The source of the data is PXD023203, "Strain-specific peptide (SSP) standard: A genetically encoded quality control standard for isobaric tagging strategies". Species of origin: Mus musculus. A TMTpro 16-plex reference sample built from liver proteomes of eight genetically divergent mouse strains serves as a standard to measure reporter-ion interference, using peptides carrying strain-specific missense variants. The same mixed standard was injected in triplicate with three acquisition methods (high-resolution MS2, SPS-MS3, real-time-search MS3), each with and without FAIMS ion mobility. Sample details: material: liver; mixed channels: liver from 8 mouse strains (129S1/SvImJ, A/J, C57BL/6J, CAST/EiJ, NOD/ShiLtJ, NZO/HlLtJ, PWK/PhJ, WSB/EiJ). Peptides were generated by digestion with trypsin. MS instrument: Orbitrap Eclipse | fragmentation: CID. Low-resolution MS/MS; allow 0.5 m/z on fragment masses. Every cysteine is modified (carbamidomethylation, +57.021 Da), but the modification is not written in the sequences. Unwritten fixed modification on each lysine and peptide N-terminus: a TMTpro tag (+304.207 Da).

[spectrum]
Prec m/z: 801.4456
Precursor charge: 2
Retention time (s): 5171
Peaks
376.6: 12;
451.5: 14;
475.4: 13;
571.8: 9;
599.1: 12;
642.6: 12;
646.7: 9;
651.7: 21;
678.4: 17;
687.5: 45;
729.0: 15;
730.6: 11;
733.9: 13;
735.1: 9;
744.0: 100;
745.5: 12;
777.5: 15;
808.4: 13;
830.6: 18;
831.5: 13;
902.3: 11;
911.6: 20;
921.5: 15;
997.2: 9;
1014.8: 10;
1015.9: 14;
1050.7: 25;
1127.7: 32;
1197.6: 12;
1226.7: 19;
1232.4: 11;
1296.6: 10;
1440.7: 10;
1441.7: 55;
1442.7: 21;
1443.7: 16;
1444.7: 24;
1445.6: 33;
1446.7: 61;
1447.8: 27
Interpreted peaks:
- y8, 1127.7
- y9 +V, 1226.7
- b2 +AV, 475.4
- b4 +FW, 808.4
- b5 +I, 921.5
- b6 +E, 1050.7
- b7 +F, 1197.6
- b8 +V, 1296.6
- y6-17, 777.5
Candidates:
1. AVFWIEFVMR (confidence 0.99)
PTMs: only the fixed ones; Theoretical neutral mass: 1600.8760 Da; Mass error: +0.4 ppm; Neutral mass: 1600.877 Da